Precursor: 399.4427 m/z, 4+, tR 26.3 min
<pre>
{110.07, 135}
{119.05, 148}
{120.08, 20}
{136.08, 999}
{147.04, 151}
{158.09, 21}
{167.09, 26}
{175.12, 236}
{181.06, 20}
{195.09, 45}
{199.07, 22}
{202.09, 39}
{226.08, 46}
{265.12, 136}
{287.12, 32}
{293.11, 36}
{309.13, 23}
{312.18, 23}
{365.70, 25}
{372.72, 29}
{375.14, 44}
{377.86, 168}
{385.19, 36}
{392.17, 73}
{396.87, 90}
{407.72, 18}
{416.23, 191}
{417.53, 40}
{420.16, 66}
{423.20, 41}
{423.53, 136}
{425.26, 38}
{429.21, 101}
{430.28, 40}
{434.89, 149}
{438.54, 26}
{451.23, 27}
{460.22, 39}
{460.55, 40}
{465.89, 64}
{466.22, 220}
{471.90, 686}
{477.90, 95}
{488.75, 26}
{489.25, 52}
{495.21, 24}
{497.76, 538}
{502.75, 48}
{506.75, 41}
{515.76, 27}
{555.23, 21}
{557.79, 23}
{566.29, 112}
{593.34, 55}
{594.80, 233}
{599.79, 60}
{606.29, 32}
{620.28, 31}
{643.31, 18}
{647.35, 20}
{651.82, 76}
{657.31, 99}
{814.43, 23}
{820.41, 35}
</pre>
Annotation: 136.08 imm. Y; 497.76 y7++; 175.12 y1; 594.80 y9++; 416.23 y6++; 377.86 y8+++; 434.89 y10+++; 265.12 a2; 110.07 imm. H; 566.29 y8++; 477.90 y11+++; 396.87 y9+++; 651.82 y10++; 489.25 y7-NH3++; 195.09 int(GH); 425.26 y3; 293.11 b2; 372.72 y5++; 488.75 y7-H2O++; 167.09 int(GH-CO); 312.18 y2; 814.43 y6-NH3; 309.13 int(NGH); 158.09 y1-NH3; 643.31 y10-NH3++; 407.72 y6-NH3++
Potential peptides:
1. YENGHYSYRIHR, 99%
PTMs: none
Elemental formula: C71H99N23O20
Explained intensity: 57%
Bonds covered: 10 of 11
Neutral mass: 1593.742 Da
Order not fixed by the main ion series: Y8-R9

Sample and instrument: Sample from Homo sapiens. Cleavage enzyme: trypsin. The experiment used HCD for fragmentation.